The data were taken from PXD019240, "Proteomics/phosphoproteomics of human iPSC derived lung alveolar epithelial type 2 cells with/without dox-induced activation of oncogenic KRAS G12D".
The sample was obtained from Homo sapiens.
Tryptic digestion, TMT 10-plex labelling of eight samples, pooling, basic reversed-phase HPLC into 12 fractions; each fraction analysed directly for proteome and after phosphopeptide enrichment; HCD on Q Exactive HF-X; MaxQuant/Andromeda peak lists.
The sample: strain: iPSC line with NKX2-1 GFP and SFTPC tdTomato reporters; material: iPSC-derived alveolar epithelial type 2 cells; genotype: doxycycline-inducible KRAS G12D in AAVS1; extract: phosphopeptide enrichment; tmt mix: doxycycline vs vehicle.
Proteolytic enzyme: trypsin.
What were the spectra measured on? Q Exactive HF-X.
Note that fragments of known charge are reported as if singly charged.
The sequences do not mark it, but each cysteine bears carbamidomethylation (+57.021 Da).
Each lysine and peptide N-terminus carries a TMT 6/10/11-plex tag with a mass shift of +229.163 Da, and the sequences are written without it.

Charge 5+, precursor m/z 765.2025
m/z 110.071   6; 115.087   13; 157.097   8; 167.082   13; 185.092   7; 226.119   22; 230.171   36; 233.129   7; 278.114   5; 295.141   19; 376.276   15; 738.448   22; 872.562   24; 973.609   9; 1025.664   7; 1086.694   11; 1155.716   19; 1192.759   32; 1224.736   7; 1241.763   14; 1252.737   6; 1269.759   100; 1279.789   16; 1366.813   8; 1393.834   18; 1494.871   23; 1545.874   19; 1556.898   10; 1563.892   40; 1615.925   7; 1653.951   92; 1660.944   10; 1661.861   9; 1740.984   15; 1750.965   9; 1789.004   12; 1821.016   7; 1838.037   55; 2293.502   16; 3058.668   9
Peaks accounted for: 376.276 y1 +K; 738.448 y4 +PQH; 1192.759 y6 +PK; 1279.789 y7 +S; 1393.834 y8 +N; 1556.898 y9 +Y; 1653.951 y10 +P; 1740.984 y11 +S; 1838.037 y12 +P; 872.562 b4; 973.609 b5 +T; 1086.694 b6 +L; 1821.016 y12-NH3; 1155.716 b7-H3PO4; 1269.759 b8-H3PO4; 1366.813 b9-H3PO4; 1494.871 b10-H3PO4; 1661.861 b11-H3PO4; 157.097 PS-CO internal; 167.082 PS-H2O internal; 185.092 PS internal; 226.119 PQ internal; 278.114 YN internal; 110.071 H immonium; 230.171 cleaved tag
Likeliest peptide: AVKDTLS(ph)NPQS(ph)PQPSPYNSPKPQHK
How sure: very high
Formula: C152[13C]16H271N39[15N]4O53P2
Share of listed intensity explained: 75%
Cleavages seen: 12 of 24
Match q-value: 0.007